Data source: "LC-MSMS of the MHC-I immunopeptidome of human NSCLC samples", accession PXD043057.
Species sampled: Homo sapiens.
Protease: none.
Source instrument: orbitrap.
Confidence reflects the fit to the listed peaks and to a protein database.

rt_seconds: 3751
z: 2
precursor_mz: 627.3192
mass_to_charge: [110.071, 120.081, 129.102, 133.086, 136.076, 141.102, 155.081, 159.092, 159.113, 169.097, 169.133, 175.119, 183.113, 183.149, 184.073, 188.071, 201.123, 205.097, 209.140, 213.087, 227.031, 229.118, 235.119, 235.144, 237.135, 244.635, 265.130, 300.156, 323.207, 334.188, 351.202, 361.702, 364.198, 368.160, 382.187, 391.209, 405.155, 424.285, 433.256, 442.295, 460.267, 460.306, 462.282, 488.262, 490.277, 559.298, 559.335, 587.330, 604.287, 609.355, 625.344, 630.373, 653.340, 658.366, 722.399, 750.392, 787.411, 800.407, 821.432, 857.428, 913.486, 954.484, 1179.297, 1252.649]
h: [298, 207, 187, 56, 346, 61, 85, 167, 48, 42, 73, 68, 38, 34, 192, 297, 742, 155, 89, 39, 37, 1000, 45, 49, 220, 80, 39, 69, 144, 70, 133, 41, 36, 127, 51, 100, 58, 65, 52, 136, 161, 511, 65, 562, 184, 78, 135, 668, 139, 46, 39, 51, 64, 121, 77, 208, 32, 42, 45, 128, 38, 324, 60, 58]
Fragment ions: 205.097 [y1 +W]; 368.160 [y2 +Y]; 604.287 [y4 +HV]; 800.407 [y6 +PV]; 857.428 [y7 +G]; 954.484 [y8 +P]; 229.118 [b2 +VE]; 300.156 [b3 +A]; 787.411 [b8]; 201.123 [a2]; 334.188 [internal PVH]; 351.202 [internal PGPV]; 391.209 [internal GPVH]; 433.256 [internal PVHV]; 488.262 [internal PGPVH]; 587.330 [internal PGPVHV]; 110.071 [imm. H]; 136.076 [imm. Y]; 159.092 [imm. W]
Best match: VEAPGPVHVYW
Certainty: very strong
PTMs: none; Elemental formula: C61H84N14O15; Calculated mass: 1252.6241 Da; Share of listed intensity explained: 54%; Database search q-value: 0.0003; Protein's organism: Homo sapiens